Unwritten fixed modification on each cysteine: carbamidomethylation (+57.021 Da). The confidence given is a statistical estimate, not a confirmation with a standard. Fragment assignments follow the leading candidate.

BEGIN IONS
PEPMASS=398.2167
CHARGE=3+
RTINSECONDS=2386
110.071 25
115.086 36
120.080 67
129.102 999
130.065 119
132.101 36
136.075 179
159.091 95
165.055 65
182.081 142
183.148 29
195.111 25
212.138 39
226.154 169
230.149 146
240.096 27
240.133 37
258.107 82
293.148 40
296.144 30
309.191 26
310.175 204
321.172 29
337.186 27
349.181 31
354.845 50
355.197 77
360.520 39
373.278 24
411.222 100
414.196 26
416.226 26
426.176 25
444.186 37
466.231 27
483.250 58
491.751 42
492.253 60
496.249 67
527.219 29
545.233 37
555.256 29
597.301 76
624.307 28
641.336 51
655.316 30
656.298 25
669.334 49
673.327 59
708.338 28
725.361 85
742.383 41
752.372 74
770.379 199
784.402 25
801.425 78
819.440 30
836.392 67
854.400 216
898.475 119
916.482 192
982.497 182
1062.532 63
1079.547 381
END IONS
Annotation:
136.08  imm Y
159.09  imm W
182.08  y1
183.15  a2
293.15  y2-17
310.18  y2
337.19  int(PKE-18)
355.20  int(PKE)
360.52  y8^3+
411.22  y3
416.23  int(WTK)
426.18  int(EQW-18)
444.19  int(EQW)
491.75  y7^2+
545.23  int(EQWT)
597.30  y4
669.33  int(PKEQW)
708.34  y5-17
725.36  y5
770.38  int(PKEQWT)
836.39  y6-18
854.40  y6
982.50  y7
1079.55  y8
Likeliest peptide: LPKEQWTKY
Conf.: 0.99
Alternatives: none
PTMs: none | Theoretical neutral mass: 1191.6288 Da | Precursor error: -0.5 ppm | Matched intensity: 43% | Cleavages seen: 8 of 8 | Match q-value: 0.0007 | Source protein: Cytochrome b-c1 complex subunit 7 (UQCRB, P14927) | Location: 76-84

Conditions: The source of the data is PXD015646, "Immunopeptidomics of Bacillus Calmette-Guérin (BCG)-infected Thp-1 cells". Recorded for this sample: organism: Homo sapiens infected with Mycobacterium bovis BCG; strain: THP-1; material: macrophage-like cells (PMA-differentiated); treatment: infection with BCG-GFP; extract: HLA class I-bound peptides (W6/32 immunoprecipitation); fraction: pooled even HPLC fractions. No protease was added before measurement. Spectra from Orbitrap Fusion Lumos.